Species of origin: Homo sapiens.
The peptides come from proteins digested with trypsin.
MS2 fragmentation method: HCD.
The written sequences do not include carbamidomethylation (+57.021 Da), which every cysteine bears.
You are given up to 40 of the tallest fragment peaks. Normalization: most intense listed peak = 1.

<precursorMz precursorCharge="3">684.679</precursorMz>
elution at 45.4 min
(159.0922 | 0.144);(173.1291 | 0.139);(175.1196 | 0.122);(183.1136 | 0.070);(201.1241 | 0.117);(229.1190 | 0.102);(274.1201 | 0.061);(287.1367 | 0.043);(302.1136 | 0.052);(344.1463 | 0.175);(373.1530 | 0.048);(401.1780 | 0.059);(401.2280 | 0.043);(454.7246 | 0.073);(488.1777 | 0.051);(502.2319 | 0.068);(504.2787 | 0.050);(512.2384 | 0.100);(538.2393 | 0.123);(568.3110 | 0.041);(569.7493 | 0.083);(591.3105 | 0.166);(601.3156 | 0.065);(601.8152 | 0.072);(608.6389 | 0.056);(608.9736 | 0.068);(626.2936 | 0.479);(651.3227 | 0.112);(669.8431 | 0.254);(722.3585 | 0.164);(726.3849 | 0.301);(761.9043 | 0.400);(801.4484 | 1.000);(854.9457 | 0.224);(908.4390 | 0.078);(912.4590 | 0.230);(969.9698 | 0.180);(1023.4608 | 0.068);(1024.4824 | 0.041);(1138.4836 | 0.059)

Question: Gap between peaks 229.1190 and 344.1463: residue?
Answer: For a gap of 115.0273, the match is aspartate (D), with residue mass 115.0269.

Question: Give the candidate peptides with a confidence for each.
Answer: LDDWALHREDPLSSLER 0.99

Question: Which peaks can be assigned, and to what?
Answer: W immonium (159.0922), y1+ (175.1196), a2+ (201.1241), b2+ (229.1190), int DW-CO (274.1201), y2-NH3+ (287.1367), int DW (302.1136), b3+ (344.1463), int DWA (373.1530), int RED (401.1780), y7++ (401.2280), int DDWA (488.1777), y4+ (504.2787), int HRED (538.2393), y5+ (591.3105), y10++ (601.3156), y10++ isotope (601.8152), y15+++ (608.6389), y15+++ isotope (608.9736), b10++ (626.2936), y11++ (669.8431), b12-H2O++ (722.3585), y12++ (726.3849), y13++ (761.9043), y7+ (801.4484), y14++ (854.9457), y15++ (912.4590), y16++ (969.9698)